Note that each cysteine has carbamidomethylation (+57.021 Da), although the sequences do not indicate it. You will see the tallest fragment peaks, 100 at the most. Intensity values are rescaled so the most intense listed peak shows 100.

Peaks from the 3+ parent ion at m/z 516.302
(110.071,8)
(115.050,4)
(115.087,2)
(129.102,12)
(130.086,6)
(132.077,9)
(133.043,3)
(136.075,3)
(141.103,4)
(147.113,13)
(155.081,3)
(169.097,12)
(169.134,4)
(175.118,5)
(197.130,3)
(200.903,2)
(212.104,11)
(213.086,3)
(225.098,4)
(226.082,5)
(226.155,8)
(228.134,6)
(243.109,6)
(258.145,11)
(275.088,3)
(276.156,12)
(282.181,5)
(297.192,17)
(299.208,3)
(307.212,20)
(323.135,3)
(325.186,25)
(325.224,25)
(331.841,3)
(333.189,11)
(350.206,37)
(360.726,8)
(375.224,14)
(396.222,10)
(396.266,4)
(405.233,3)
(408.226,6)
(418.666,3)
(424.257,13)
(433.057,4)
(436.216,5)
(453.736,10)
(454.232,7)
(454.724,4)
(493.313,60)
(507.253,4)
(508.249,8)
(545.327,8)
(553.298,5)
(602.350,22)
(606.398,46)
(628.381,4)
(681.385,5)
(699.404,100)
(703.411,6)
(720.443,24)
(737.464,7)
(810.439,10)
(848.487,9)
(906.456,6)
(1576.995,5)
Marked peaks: int. GG 115.050, y1-H2O 129.102, y1-NH3 130.086, int. PA-CO 141.103, y1 147.113, int. PG 155.081, int. PA 169.097, int. PV-CO 169.134, int. PV 197.130, int. PGG 212.104, b2 226.155, int. LN 228.134, int. NQ 243.109, y2-H2O 258.145, y2 276.156, int. PAL 282.181, b3-H2O 307.212, int. PGGI 325.186, b3 325.224, y7++ 350.206, b7++ 360.726, y3 375.224, int. PALN 396.222, y8-H2O++ 405.233, int. PGGIV 424.257, b5 493.313, y5 545.327, int. PGGIVE 553.298, y6 602.350, b6 606.398, y7 699.404, b7-NH3 703.411, b7 720.443, y8-NH3 810.439
Top candidate: KPVPALNQPGGIVEK, probability 99%
Elemental formula: C70H119N19O20
Calculated mass: 1545.8879 Da
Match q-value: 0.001
Order not shown by the fragments: K1-P2, P4-A5, G11-I12

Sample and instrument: Protease: trypsin. Fragmentation by HCD; spectra measured on Q Exactive.